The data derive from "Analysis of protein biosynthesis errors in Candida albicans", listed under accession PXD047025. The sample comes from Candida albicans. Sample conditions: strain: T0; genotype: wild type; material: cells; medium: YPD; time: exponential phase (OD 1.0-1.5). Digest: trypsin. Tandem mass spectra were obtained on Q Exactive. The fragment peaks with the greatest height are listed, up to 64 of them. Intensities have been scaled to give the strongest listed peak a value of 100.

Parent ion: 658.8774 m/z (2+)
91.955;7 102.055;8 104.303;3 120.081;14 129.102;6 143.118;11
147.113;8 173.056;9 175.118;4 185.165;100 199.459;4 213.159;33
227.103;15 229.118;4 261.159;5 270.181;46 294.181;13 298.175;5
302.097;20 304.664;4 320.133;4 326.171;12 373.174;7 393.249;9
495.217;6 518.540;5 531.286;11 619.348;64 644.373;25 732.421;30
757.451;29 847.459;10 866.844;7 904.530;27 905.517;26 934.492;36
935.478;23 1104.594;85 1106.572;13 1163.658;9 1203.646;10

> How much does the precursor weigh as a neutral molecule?
1315.740 Da, from (m/z − 1.00728) × 2.

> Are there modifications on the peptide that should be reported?
No.

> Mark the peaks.
y1 +K 147.11; y2 +F 294.18; y3 +V 393.25; y5 +PE 619.35; y7 +DL 847.46; y8 +S 934.49; y10 +GL 1104.59; b2 +IV 213.16; b3 +G 270.18; y1-18 129.10; a2 185.17; PE internal 227.10; DL internal 229.12; DLP internal 326.17; GLSD internal 373.17; imm(E) 102.06; imm(F) 120.08

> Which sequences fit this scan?
1) IVGLSDLPEVFK	99%

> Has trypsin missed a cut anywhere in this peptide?
No, none.

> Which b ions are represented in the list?
b2 and b3.

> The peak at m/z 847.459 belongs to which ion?
The signal at m/z 847.459 is annotated y7: the last 7 residues (DLPEVFK), charge 1+.